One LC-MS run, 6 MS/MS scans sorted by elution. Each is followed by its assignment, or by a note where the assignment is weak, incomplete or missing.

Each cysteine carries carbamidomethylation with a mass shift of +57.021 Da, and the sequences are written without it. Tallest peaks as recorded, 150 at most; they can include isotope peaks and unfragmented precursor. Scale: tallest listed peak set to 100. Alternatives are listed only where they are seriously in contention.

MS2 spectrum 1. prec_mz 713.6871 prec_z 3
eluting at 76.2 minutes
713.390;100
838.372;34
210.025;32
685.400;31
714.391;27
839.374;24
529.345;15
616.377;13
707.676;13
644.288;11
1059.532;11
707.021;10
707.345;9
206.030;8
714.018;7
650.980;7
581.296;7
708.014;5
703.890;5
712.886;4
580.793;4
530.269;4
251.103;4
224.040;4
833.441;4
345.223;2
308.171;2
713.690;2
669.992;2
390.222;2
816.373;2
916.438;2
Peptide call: IGHTVEVQDTPENRGMIN[Deamidated]K
Est. probability: 50%
Runners-up: IGHTVEVQDTPEN[Deamidated]RGMINK, 30%
Positional isomers that this scan does not fully resolve.
Assigned peaks for the first candidate:
308.171,b(3)
530.269,y(9)^2+
580.793,y(10)^2+
707.676,parent-H2O^3+
708.014,parent-H2O^3+ 13C
713.690,parent^3+
816.373,y(14)^2+
833.441,y(7)
916.438,y(16)^2+
1059.532,y(9)

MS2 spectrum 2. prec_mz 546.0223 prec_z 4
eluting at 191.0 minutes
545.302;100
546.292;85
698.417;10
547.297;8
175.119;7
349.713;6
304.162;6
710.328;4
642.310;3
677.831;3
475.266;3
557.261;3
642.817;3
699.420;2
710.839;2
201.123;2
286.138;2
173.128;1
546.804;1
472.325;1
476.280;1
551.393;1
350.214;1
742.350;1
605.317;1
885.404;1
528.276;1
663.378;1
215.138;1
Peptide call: FVGFFVEAGLDLDGKDEHGK via the M+1 peak
Est. probability: 90%
PTMs: none; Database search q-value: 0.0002; Source protein: Aminopeptidase (PP_0750, Q88PU8)
Assigned peaks:
286.138,int GLD
304.162,b(3)
557.261,y(10)^2+
642.310,y(12)^2+
642.817,y(12)^2+ 13C
677.831,y(13)^2+
742.350,y(14)^2+
885.404,y(8)

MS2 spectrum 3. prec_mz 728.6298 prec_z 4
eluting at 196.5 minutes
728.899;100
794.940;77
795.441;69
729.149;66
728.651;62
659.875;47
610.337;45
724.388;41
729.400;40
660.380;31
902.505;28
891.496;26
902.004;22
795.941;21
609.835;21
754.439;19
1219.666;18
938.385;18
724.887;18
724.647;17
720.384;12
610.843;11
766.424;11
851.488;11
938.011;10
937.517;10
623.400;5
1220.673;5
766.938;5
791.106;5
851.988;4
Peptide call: ASYGADKMNVATLGNVVSQLHMHVIVR via the M+1 peak
Est. probability: 80%
Runners-up: ASYGADKMN[Deamidated]VATLGNVVSQLHMHVIVR, 10%
The 1 Da shift has two readings: isotope or deamidation.
Source protein: HIT domain-containing protein (PP_1207, Q88NK0)
Assigned peaks for the first candidate:
610.337,y(10)^2+
610.843,y(10)^2+ 13C
623.400,y(5)
659.875,y(11)^2+
660.380,y(11)^2+ 13C
754.439,y(6)
766.424,y(13)^2+
794.940,y(14)^2+
795.441,y(14)^2+ 13C
795.941,y(14)^2+ 13C2
851.488,y(15)^2+
851.988,y(15)^2+ 13C
891.496,y(7)
902.004,y(16)^2+
902.505,y(16)^2+ 13C
937.517,y(17)^2+
938.011,y(17)^2+ 13C
938.385,b(9)
1219.666,y(10)
1220.673,y(10) 13C

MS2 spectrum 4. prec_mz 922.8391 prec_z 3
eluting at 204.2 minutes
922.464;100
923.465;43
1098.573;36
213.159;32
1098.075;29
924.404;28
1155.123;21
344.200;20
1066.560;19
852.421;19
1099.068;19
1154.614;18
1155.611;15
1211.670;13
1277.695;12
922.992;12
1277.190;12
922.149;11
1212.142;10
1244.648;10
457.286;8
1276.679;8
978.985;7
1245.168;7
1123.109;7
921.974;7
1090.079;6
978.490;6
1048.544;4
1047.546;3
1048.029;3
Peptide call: LVMLLTNSPSIRDVILFPHM[Oxidation]RPQA via the M+2 peak
Est. probability: 90%
PTMs: oxidation on M20; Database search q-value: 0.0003; Source protein: Lysine--tRNA ligase (lysS, Q88MS3)
Assigned peaks:
213.159,b(2)
344.200,b(3)
457.286,b(4)
852.421,y(7)
1047.546,y(18)^2+
1098.075,y(19)^2+
1098.573,y(19)^2+ 13C
1099.068,y(19)^2+ 13C2
1154.614,y(20)^2+
1155.123,y(20)^2+ 13C
1276.679,y(22)^2+
1277.190,y(22)^2+ 13C
1277.695,y(22)^2+ 13C2

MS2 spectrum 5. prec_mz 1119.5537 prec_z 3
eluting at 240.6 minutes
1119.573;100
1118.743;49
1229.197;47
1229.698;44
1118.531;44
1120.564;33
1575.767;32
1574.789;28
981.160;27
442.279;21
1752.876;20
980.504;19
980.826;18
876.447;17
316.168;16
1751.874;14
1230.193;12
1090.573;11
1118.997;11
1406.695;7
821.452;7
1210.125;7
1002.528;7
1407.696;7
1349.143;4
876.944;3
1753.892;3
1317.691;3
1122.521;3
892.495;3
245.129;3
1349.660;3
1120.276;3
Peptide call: MLALAGTPLGM[Oxidation]DFAFLDPAPDACAAPLGEHLR via the M+2 peak
Est. probability: 60%
Assigned peaks:
245.129,b(2)
316.168,b(3)
821.452,y(7)
892.495,y(8)
1349.143,y(25)^2+
1406.695,y(13)
1407.696,y(13) 13C
1574.789,y(15)

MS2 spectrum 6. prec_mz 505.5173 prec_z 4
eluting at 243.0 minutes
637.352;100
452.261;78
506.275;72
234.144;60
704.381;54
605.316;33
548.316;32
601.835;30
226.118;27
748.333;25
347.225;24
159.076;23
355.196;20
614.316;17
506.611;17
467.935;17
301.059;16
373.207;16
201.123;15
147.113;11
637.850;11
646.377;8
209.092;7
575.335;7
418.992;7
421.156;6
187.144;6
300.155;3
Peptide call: SAITITDAAHDYLADLLSK via the M+1 peak
Est. probability: 90%
PTMs: none; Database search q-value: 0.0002; Source protein: Fe/S biogenesis protein NfuA (nfuA, Q88KB2)
Assigned peaks:
147.113,y(1)
159.076,b(2)
234.144,y(2)
300.155,int LAD
347.225,y(3)
355.196,b(4)-H2O
373.207,b(4)
575.335,y(5)
614.316,y(11)-H2O^2+
646.377,y(6)

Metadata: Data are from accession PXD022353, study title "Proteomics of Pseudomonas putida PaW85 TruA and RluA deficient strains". Material from Pseudomonas putida KT2440 was analysed. The protease here was trypsin. The data come from LTQ Orbitrap XL.